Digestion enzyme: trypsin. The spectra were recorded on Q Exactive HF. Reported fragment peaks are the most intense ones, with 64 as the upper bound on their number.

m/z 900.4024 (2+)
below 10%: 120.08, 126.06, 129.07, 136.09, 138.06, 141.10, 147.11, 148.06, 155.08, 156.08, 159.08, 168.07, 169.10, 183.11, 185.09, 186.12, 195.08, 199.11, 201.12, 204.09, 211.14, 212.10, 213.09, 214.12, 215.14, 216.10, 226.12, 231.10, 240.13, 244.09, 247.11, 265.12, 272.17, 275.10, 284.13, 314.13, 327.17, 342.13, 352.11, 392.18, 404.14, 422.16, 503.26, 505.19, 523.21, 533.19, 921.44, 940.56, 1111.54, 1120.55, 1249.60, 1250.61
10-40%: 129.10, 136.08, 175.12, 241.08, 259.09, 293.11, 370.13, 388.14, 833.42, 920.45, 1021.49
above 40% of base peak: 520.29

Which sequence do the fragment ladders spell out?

The 2+ precursor at m/z 900.4024 corresponds to a neutral mass of 1798.790 Da.

y series, C-terminal residue first, counted from water plus a proton (19.018):
y1 175.12: +156.10 = R
y(n) 520.29: +345.17 = residues left unassigned
y(n) 833.42: +313.13 = residues left unassigned
y(n) 920.45: +87.03 = S
y(n) 1021.49: +101.04 = T
y(n) 1120.55: +99.06 = V
y(n) 1249.60: +129.05 = E
Taking the last y ion from MH+ leaves 550.20 = residues left unassigned

The b series is read from the N-terminus and starts from a proton (1.007):
b2 259.09: +258.08 = perhaps E + E
b3 388.14: +129.05 = E

Across the two ladders, b 388.14 to the complement of y 1249.60: 163.06 = Y

Partial sequence: (258.08 Da)EYEVTS(313.13 Da)(345.17 Da)R.

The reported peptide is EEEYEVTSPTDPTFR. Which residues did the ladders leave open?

258.08: EE, 258.085 by calculation
313.13: PTD, 313.127 by calculation
345.17: PTF, 345.169 by calculation
The whole peptide comes to 1798.790 Da, against 1798.790 measured.

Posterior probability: 0.99
Labelled peaks: 175.12 = y(1), 520.29 = y(4), 833.42 = y(7), 920.45 = y(8), 1021.49 = y(9), 1120.55 = y(10), 1249.60 = y(11), 259.09 = b(2), 388.14 = b(3), 503.26 = y(4)-NH3, 241.08 = b(2)-H2O, 370.13 = b(3)-H2O, 533.19 = b(4)-H2O, 231.10 = a(2), 183.11 = internal VT-H2O, 185.09 = internal SP, 199.11 = internal PT, 201.12 = internal VT, 213.09 = internal DP, 265.12 = internal EY-CO, 275.10 = internal EY-H2O, 293.11 = internal EY, 314.13 = internal PTD, 392.18 = internal YEV, 404.14 = internal EEY-H2O, 422.16 = internal EEY, 120.08 = Imm-F, 136.08 = Imm-Y, 1250.61 = y(11) 13C